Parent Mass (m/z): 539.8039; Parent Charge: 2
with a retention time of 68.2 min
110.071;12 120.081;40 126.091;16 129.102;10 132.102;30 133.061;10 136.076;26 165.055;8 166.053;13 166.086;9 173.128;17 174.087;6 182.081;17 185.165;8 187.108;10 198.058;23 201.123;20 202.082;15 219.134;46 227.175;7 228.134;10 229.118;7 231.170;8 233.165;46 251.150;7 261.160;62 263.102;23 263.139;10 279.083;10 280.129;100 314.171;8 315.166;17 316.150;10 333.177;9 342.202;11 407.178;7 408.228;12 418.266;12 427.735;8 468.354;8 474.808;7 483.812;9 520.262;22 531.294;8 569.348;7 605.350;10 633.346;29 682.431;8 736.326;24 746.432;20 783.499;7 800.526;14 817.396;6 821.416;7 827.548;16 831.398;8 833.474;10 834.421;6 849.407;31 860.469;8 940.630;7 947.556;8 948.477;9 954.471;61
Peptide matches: {"MM(ox)KLIINSL": "80%", "M(ox)MKLIINSL": "15%"}
From protein: Endoplasmin (HSP90B1, P14625); Position in protein: 85-93; Taxon: Homo sapiens
Peak assignments under the best match:
132.102,y1
201.123,y2-18
219.134,y2
279.083,b2
315.166,y3-18
316.150,y3-17
333.177,y3
407.178,b3
468.354,internal-KLII
520.262,b4
531.294,p-17^2
569.348,b5-64
605.350,a5
633.346,b5
682.431,b6-64
746.432,b6
783.499,y7-17
800.526,y7
860.469,b7
947.556,y8

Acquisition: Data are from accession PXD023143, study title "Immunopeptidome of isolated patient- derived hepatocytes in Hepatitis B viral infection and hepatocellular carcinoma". Sample from Homo sapiens. Conditions of this sample: extract: HLA-I bound peptides (immunoprecipitation). Protease digestion: not performed. Precursors were fragmented using HCD; instrument: Orbitrap Fusion Lumos.